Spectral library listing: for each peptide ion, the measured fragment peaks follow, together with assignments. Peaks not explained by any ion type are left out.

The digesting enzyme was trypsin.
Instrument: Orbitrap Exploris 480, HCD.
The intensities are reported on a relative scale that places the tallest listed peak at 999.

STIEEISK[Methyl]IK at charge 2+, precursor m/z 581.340
860.508 : 999 [y7];
731.466 : 596 [y6];
189.087 : 459 [b2];
284.161 : 419 [b3-H2O];
973.591 : 400 [y8];
129.102 : 360 [y1-H2O];
602.424 : 333 [y5];
161.092 : 302 [a2];
489.339 : 279 [y4];
487.299 : 264 [y8++];
147.113 : 203 [y1];
842.499 : 189 [y7-H2O];
215.139 : 183 [int. TI];
230.150 : 182 [int. SK[Methyl]];
130.086 : 132 [y1-NH3];
187.144 : 127 [int. TI-CO];
372.175 : 102 [int. IEE];
572.338 : 100 [prec-H2O++];
260.197 : 99 [y2];
430.757 : 94 [y7++];
537.827 : 94 [y9++];
171.077 : 92 [b2-H2O];
402.307 : 91 [y3];
713.461 : 89 [y6-H2O];
560.254 : 81 [b5];
421.752 : 77 [y7-H2O++];
302.173 : 63 [b3];
1015.568 : 55 [b9];
259.093 : 52 [int. EE];
542.251 : 44 [b5-H2O];
413.204 : 43 [b4-H2O];
201.125 : 34 [int. IS];
344.184 : 32 [int. TIE];
456.320 : 29 [int. ISK[Methyl]I]
Match confidence: probable, 90%